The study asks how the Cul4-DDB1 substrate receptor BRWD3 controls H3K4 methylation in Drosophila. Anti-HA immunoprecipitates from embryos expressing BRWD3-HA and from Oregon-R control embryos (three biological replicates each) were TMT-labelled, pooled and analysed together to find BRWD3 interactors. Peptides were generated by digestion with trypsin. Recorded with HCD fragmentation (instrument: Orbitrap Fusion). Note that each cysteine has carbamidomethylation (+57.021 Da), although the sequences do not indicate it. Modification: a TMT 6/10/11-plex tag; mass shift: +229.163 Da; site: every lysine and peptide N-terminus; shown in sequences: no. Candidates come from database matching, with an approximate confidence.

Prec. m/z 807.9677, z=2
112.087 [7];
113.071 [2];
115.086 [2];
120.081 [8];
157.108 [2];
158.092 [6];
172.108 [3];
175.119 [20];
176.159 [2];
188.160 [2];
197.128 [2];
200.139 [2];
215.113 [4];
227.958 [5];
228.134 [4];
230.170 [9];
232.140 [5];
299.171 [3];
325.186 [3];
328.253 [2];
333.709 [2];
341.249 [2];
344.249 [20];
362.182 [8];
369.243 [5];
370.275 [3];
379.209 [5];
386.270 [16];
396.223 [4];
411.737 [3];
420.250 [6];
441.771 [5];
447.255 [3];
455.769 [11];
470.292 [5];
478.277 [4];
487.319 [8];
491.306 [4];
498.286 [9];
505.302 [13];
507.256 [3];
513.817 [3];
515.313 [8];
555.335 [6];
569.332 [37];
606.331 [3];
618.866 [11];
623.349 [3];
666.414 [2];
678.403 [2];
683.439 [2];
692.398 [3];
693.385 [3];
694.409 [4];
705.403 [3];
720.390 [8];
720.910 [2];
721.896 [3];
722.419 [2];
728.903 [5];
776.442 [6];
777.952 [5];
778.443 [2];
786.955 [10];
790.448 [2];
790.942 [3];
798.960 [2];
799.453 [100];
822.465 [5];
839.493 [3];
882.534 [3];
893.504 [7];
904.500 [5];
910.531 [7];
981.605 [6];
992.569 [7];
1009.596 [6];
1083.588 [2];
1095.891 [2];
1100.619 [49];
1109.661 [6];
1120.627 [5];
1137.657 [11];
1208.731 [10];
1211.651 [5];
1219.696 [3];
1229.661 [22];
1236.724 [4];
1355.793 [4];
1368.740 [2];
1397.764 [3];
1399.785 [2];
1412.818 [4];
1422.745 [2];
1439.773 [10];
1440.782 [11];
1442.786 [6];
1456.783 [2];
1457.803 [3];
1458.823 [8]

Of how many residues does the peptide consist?
Residues: 12.

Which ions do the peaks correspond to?
175.12 = y1, 232.14 = y2, 379.21 = y3, 478.28 = y4, 606.33 = y5, 705.40 = y6, 776.44 = y7, 904.50 = y8, 1100.62 = y10, 1229.66 = y11, 386.27 = b1, 515.31 = b2, 839.49 = b5, 910.53 = b6, 455.77 = b6(2+), 1009.60 = b7, 505.30 = b7(2+), 1137.66 = b8, 569.33 = b8(2+), 1236.72 = b9, 618.87 = b9(2+), 692.40 = b10(2+), 720.91 = b11(2+), 157.11 = y1-H2O, 158.09 = y1-NH3, 215.11 = y2-NH3, 362.18 = y3-NH3, 1083.59 = y10-NH3, 1211.65 = y11-H2O, 498.29 = b2-NH3, 694.41 = b4-NH3, 822.47 = b5-NH3, 893.50 = b6-NH3, 447.26 = b6-NH3(2+), 992.57 = b7-NH3, 1120.63 = b8-NH3, 1219.70 = b9-NH3, 487.32 = a2, 882.53 = a6, 981.61 = a7, 1109.66 = a8, 1208.73 = a9, 798.96 = p-H2O(2+), 799.45 = p-NH3(2+), 197.13 = PV internal, 200.14 = VQ-CO internal, 228.13 = VQ internal, 299.17 = VQA internal, 325.19 = PVQ internal, 396.22 = PVQA internal, 623.35 = PVQAVQ internal, 112.09 = imm(R-NH3), 120.08 = imm(F), 230.17 = tag ion

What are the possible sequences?
- REPVQAVQVFGR (confidence 99%)

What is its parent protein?
Small ribosomal subunit protein uS9 (RpS16, Q9W237), residues 6 to 17.

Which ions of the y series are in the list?
y1, y2, y3, y4, y5, y6, y7, y8, y10 and y11.

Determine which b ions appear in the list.
b1, b2, b5, b6, b7, b8, b9, b10 and b11.